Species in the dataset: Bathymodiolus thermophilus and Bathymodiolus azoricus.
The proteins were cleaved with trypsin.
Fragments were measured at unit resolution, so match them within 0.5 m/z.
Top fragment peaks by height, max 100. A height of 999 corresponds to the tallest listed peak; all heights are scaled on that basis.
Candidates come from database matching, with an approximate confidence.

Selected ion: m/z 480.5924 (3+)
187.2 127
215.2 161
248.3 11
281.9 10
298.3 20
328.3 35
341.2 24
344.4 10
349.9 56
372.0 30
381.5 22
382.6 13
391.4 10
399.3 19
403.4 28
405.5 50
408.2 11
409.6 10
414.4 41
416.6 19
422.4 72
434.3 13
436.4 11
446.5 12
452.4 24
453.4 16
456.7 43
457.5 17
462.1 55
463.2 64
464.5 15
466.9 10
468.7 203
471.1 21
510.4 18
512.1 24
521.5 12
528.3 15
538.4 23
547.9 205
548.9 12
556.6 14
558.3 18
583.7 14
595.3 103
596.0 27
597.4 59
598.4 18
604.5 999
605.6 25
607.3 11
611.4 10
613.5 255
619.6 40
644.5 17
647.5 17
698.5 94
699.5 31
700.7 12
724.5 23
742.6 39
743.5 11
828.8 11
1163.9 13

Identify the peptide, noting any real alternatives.
1. DVLATLETSYVTK, probability 99%

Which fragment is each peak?
597.4  y5
698.5  y6
349.9  y6^2+
414.4  y7^2+
471.1  y8^2+
215.2  b2
328.3  b3
742.6  b7
372.0  b7^2+
422.4  b8^2+
405.5  y7-H2O^2+
604.5  y11-H2O^2+
724.5  b7-H2O
538.4  b10-H2O^2+
187.2  a2
613.5  b6 or y11^2+
598.4  y5 iso1
699.5  y6 iso1
743.5  b7 iso1

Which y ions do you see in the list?
y5, y6, y7 and y8.